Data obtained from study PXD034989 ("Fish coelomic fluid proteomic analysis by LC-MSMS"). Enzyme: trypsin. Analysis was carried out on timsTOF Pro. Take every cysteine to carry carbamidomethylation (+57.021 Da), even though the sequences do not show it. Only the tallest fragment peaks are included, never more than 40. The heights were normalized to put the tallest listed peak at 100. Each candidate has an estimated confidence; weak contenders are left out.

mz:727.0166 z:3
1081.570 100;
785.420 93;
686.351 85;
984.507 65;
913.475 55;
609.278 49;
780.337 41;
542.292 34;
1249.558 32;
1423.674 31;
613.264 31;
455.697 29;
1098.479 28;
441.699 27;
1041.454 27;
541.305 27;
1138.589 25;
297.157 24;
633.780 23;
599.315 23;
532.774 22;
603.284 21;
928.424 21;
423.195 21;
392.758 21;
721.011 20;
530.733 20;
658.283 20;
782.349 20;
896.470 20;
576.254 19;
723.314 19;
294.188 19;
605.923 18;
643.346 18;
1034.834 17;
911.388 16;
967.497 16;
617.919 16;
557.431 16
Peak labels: 599.315 = y5, 686.351 = y6 +S, 785.420 = y7 +V, 913.475 = y8 +Q, 984.507 = y9 +A, 1081.570 = y10 +P, 1138.589 = y11 +G, 423.195 = b4, 609.278 = b5 +W, 723.314 = b6 +N, 780.337 = b7 +G, 1041.454 = b9 +FN, 1098.479 = b10 +G, 633.780 = b12++ +PA, 967.497 = y9-NH3, 532.774 = y10-NH3++, 455.697 = b8-NH3++, 1249.558 = b12-NH3, 782.349 = b15-NH3++, 721.011 = p-H2O+++, 297.157 = PAQ internal
Suggested sequence: GDHLWNGFNGPAQVSSAFFK
Estimated probability: 99%
PTMs: none; Elemental formula: C101H139N27O28; Monoisotopic mass: 2178.0283 Da; Error: -0.1 ppm; Intensity explained: 67%; Protein match: Hemopexin (hpxb, A0A674EBN8); Residues: 71-90